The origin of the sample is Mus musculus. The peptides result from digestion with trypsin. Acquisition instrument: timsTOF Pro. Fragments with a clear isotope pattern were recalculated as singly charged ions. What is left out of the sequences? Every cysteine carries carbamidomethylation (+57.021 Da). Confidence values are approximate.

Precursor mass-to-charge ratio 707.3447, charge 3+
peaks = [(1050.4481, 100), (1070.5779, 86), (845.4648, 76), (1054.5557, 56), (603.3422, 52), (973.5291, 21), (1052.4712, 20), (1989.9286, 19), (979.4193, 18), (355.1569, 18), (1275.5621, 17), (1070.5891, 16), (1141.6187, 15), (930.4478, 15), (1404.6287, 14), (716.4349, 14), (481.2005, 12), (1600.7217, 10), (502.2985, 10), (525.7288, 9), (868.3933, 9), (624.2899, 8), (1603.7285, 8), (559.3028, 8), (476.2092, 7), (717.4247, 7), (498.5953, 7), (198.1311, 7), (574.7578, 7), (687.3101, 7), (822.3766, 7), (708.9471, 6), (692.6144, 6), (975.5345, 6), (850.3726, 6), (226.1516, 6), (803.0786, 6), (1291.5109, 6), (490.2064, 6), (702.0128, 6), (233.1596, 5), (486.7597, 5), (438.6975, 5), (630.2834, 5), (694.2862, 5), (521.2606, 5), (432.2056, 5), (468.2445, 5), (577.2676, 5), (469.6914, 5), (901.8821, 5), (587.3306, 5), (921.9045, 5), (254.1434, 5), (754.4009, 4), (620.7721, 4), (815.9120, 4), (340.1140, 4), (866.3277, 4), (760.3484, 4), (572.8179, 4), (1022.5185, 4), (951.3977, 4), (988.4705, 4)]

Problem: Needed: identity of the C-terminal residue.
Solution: It is lysine (K).

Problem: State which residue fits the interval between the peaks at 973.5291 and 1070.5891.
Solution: A difference of 97.0600 is observed; it matches proline (P), residue mass 97.0528.

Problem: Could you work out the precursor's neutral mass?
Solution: Take the m/z, subtract 1.00728, multiply what remains by 3, and you get 2119.012 Da.

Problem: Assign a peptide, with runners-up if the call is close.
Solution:
1. LFSSHDYEAPQEITLGANK, very high, 99%

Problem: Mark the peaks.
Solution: 502.30 = y5 | 603.34 = y6 | 716.43 = y7 | 845.46 = y8 | 973.53 = y9 | 1070.59 = y10 | 1141.62 = y11 | 687.31 = b6 | 850.37 = b7 | 979.42 = b8 | 490.21 = b8++ | 1050.45 = b9 | 525.73 = b9++ | 1275.56 = b11 | 1404.63 = b12 | 930.45 = b17++ | 1989.93 = y18-NH3 | 481.20 = b8-H2O++ | 694.29 = b12-NH3++ | 1600.72 = b14-H2O | 822.38 = a7 | 468.24 = PQEI internal

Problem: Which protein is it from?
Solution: Peptidyl-prolyl cis-trans isomerase FKBP10 (Fkbp10, Q61576), residues 415 to 433.

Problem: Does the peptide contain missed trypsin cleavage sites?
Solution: No, none.

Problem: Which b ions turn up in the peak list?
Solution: b6, b7, b8, b9, b11, b12 and b17.

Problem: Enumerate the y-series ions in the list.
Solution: y5, y6, y7, y8, y9, y10 and y11.